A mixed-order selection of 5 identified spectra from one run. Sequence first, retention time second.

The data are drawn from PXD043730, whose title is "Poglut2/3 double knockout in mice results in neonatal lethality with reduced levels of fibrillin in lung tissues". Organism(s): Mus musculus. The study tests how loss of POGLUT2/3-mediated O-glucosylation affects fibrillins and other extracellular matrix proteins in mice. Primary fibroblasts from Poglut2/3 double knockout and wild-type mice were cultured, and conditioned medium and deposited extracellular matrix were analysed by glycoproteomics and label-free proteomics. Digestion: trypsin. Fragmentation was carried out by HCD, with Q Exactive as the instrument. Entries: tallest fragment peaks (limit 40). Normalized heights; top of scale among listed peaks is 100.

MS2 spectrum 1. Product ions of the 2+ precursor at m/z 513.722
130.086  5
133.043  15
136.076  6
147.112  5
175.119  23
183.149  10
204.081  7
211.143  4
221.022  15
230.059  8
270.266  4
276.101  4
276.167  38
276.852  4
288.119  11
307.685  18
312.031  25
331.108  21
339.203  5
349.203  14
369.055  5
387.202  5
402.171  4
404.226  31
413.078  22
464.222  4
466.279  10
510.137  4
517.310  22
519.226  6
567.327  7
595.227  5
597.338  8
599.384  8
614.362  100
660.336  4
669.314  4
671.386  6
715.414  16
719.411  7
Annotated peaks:
175.119,y1
276.167,y2
404.226,y3
517.310,y4
614.362,y5
307.685,y5^2+
715.414,y6
312.031,b2
413.078,b3
510.137,b4
387.202,y3-NH3
597.338,y5-NH3
349.203,y6-H2O^2+
183.149,int(PL-CO)
211.143,int(PL)
339.203,int(PLQ)
133.043,immonium C(cam)
Peptide candidates:
1. C[+47.9847]C[+57.0215]TPLQTR (confidence 0.90)
RT (min): 30.3

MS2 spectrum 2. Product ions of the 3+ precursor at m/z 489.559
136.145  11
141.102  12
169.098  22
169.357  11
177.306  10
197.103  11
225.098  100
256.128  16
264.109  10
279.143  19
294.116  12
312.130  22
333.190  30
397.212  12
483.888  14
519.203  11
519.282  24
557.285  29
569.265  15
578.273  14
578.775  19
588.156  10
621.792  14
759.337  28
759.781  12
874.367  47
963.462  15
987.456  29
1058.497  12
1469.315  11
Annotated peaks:
333.190,y3
557.285,y5
279.143,y5^2+
759.337,y7
874.367,y8
987.456,y9
1058.497,y10
578.273,y11^2+
621.792,y12^2+
225.098,b2
312.130,b3
569.265,y11-H2O^2+
294.116,b3-H2O
197.103,a2
483.888,parent-NH3^3+
141.102,int(PA-CO)
169.098,int(PA)
256.128,int(SPA)
397.212,int(PALD)
578.775,y11^2+ iso1
Peptide candidates:
1. SHSPALDSDSHTGR (confidence 0.99)
RT (min): 17.3

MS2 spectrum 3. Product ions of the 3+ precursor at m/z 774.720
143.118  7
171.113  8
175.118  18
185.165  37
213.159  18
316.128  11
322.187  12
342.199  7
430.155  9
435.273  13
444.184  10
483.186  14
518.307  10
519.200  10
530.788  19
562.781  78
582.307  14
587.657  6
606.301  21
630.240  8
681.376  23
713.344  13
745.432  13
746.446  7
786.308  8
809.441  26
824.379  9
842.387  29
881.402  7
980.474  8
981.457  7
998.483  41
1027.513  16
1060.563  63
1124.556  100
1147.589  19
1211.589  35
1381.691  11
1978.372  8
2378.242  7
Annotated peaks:
175.118,y1
322.187,y2
435.273,y3
582.307,y4
681.376,y5
809.441,y6
1027.513,y7
1124.556,y8
562.781,y8^2+
1211.589,y9
606.301,y9^2+
1381.691,y11
213.159,b2
342.199,b3
713.344,b7
842.387,b8
998.483,b10
518.307,y4-CH4SO
745.432,y6-CH4SO
1060.563,y8-CH4SO
1147.589,y9-CH4SO
824.379,b8-H2O
980.474,b10-H2O
981.457,b10-NH3
185.165,a2
143.118,int(GL-CO)
171.113,int(GL)
316.128,int(PW[+31.9898])
430.155,int(EGQD)
Peptide candidates:
1. IVEGQDAEVGLSPW[+31.9898]QVM[+15.9949]LFR (confidence 0.90)
RT (min): 81.6

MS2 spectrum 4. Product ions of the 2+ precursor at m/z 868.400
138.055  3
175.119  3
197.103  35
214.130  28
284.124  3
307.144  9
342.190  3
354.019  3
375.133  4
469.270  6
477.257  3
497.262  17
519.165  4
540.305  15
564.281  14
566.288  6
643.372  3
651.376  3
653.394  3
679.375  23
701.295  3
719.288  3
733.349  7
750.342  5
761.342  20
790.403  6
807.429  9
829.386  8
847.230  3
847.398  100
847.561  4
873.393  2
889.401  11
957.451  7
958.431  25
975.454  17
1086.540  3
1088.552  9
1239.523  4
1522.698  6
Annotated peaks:
307.144,y2
564.281,y5
750.342,y7
847.398,y8
975.454,y9
1088.552,y10
1239.523,y11
214.130,b2
497.262,b4
761.342,b6
889.401,b7
829.386,y8-H2O
957.451,y9-H2O
958.431,y9-NH3
197.103,b2-NH3
469.270,a4
733.349,a6
284.124,int(PAD)
Peptide candidates:
1. GRPWC[+47.9847]LQPADSGLC[+57.0215]K (confidence 0.90)
RT (min): 59.0

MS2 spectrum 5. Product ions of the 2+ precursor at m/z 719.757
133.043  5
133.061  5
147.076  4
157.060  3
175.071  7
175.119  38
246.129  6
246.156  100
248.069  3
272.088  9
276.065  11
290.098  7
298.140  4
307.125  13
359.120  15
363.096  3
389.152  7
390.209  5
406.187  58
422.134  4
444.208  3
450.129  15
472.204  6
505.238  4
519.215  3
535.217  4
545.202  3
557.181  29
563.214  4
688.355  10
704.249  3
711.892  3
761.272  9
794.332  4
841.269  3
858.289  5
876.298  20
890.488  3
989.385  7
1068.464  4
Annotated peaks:
175.119,y1
246.156,y2
406.187,y3
557.181,y4
704.249,y5
761.272,y6
876.298,y7
989.385,y8
175.071,b2
290.098,b3
450.129,b4
563.214,b5
858.289,y7-H2O
157.060,b2-H2O
272.088,b3-H2O
545.202,b5-H2O
147.076,a2
422.134,a4
535.217,a5
248.069,int(DC[+57.0215]-CO)
276.065,int(DC[+57.0215])
363.096,int(SDC[+57.0215])
389.152,int(DC[+57.0215]I)
133.043,immonium C(cam)
Peptide candidates:
1. SSDC[+57.0215]IDGFC[+47.9847]C[+57.0215]AR (confidence 0.90)
RT (min): 48.5